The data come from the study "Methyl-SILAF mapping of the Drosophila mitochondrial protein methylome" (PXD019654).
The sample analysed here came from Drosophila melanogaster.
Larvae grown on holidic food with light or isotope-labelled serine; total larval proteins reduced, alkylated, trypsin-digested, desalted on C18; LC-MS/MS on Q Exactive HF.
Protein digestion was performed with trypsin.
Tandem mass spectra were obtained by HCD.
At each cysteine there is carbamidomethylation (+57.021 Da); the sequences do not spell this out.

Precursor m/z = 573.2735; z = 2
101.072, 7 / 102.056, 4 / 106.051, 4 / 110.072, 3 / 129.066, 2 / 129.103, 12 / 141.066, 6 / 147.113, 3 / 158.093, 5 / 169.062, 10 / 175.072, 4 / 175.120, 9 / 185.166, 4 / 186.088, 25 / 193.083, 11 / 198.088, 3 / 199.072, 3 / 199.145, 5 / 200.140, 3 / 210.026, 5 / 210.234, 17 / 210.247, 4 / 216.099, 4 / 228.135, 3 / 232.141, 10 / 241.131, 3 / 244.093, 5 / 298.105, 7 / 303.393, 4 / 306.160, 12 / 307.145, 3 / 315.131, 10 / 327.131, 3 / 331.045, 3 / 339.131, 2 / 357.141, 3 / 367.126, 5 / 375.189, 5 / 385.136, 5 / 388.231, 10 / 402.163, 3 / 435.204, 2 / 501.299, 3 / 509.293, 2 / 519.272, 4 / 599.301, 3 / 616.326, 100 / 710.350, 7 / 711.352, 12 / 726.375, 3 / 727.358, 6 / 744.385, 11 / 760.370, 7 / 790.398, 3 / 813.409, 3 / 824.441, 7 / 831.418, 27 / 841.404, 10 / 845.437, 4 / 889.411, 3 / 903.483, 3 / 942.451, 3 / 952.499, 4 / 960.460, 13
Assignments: 175.12 is y1 +R | 232.14 is y2 +G | 388.23 is y4 +GV | 519.27 is y5 +M | 616.33 is y6 +P | 744.39 is y7 +Q | 831.42 is y8 +S | 960.46 is y9 +E | 186.09 is b2 +AN | 315.13 is b3 +E | 402.16 is b4 +S | 599.30 is y6-NH3 | 727.36 is y7-NH3 | 813.41 is y8-H2O | 942.45 is y9-H2O | 169.06 is b2-NH3 | 298.11 is b3-NH3 | 385.14 is b4-NH3 | 158.09 is a2 | 198.09 is internal-SQ-H2O | 216.10 is internal-SQ | 244.09 is internal-NE | 101.07 is imm(Q) | 102.06 is imm(E)
Matches:
- ANESQPMGVGR - 99%
Modifications: none
Molecular formula: C45H76N16O17S
Calculated monoisotopic mass: 1144.5295 Da
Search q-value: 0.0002
Protein match: LD36273p (sni, Q9W3H4)
Residues: 135-145
Neutral mass: 1144.532 Da
Apparently also in the isolation window: TREPVEEMR, charge 2, m/z 573.79; its peaks: 306.16 is y2 | 435.20 is y3 | 760.37 is y6 | 841.40 is b7 | 889.41 is y7